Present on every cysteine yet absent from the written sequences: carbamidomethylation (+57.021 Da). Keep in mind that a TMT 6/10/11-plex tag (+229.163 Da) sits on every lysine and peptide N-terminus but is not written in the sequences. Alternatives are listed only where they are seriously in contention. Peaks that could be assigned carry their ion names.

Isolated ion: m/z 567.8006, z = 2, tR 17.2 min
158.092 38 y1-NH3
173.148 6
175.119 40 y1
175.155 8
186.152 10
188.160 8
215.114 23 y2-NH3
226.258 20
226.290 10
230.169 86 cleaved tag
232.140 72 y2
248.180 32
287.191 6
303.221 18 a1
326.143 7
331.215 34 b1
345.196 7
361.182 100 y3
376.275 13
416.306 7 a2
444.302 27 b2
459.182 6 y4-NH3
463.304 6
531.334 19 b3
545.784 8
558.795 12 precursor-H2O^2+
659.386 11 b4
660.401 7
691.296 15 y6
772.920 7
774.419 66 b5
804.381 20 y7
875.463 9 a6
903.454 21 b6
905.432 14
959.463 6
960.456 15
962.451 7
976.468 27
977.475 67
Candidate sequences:
#1 TLSQDEGR [0.99]
Modifications: only the fixed ones
Chemical formula: C43[13C]4H80N13[15N]O18
Bonds covered: 7 of 7
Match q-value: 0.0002
From protein: Pleckstrin homology domain-containing family A member 5 (PLEKHA5, Q9HAU0)
Position in protein: 615-622
Taxon: Homo sapiens
Observed mass: 1133.587 Da
Residues whose order the peaks leave open: none

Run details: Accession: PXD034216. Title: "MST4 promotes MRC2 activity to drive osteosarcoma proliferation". Source organism: Homo sapiens. Sample conditions: strain: SaOS-2; material: osteosarcoma cells; tmt mix: MST4 overexpression and empty vector control, three replicates each. Enzyme used for proteolysis: trypsin. Fragmentation: HCD; instrument: Orbitrap Fusion.